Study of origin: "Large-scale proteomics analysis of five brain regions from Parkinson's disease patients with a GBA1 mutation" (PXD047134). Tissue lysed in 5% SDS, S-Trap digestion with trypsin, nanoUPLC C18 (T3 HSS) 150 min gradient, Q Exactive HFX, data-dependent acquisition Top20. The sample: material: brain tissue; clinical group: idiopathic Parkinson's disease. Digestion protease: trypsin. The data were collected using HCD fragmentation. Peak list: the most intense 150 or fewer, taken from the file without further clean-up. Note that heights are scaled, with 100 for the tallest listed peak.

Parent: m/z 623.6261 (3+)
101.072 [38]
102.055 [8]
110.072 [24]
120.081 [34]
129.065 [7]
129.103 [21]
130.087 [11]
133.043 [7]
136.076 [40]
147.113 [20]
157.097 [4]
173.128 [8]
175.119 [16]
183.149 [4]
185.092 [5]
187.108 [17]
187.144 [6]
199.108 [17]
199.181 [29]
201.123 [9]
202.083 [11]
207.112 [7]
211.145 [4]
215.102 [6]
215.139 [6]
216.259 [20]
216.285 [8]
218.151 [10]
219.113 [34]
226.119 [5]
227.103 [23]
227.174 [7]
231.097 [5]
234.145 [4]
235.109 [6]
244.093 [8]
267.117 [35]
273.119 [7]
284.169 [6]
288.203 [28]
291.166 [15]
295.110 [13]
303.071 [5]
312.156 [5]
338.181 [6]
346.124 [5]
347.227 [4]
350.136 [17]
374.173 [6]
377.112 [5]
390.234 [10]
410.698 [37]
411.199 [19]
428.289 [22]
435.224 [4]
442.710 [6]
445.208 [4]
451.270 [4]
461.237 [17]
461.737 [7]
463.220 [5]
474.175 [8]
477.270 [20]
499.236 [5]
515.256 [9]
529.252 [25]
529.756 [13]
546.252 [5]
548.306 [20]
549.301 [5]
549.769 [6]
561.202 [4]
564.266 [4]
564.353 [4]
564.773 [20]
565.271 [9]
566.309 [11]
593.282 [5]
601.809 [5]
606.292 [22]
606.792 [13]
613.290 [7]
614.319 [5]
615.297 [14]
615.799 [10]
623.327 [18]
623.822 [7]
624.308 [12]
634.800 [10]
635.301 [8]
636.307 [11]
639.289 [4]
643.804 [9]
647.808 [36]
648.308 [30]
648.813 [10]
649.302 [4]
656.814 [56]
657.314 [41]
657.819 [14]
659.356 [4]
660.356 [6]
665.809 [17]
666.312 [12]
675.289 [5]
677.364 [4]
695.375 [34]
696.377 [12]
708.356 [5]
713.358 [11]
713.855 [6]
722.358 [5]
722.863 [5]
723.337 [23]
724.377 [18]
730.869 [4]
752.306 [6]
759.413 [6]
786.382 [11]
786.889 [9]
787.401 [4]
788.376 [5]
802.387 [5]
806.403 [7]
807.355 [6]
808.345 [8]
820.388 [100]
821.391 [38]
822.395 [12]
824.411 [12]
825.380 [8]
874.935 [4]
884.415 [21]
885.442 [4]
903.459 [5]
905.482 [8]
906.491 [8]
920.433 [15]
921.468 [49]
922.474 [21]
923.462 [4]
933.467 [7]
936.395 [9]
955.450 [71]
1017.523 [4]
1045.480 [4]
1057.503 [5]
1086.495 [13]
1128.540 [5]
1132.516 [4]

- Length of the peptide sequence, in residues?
  A total of 16 residues.

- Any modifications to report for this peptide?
  Yes, this peptide carries carbamidomethylation on C12.

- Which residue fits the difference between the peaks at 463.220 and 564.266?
  They sit 101.046 apart, and that matches threonine (T) (residue mass 101.048).

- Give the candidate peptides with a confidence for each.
  YADLTEDQLPSC[Carbamidomethyl]ESLK - 99%

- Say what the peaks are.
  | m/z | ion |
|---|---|
| 101.072 | immonium Q |
| 102.055 | immonium E |
| 129.103 | y(1)-H2O |
| 130.087 | y(1)-NH3 |
| 133.043 | immonium C(cam) |
| 136.076 | immonium Y |
| 147.113 | y(1) |
| 207.112 | a(2) |
| 235.109 | b(2) |
| 346.124 | int. TED |
| 347.227 | y(3) |
| 350.136 | b(3) |
| 377.112 | int. SC[Carbamidomethyl]E |
| 410.698 | y(7)++ |
| 411.199 | y(7)++ isotope |
| 435.224 | a(4) |
| 445.208 | b(4)-H2O |
| 463.220 | b(4) |
| 546.252 | b(5)-H2O |
| 561.202 | int. PSC[Carbamidomethyl]ES |
| 564.266 | b(5) |
| 636.307 | y(5) |
| 723.337 | y(6) |
| 802.387 | y(7)-H2O |
| 808.345 | b(7) |
| 820.388 | y(7) |
| 821.391 | y(7) isotope |
| 822.395 | y(7) 2nd isotope |
| 933.467 | y(8) |
| 936.395 | b(8) |
Likely co-fragmented peptide: DVFHNHGIHATTIQPEFASVGSK/4 at m/z 623.82, with b(2) 215.102, y(2) 234.145, y(3) 291.166, y(4) 390.234, y(5) 477.270, y(6) 548.306, y(7) 695.375, b(7) 807.355, y(9) 921.468, b(9) 1057.503, b(10) 1128.540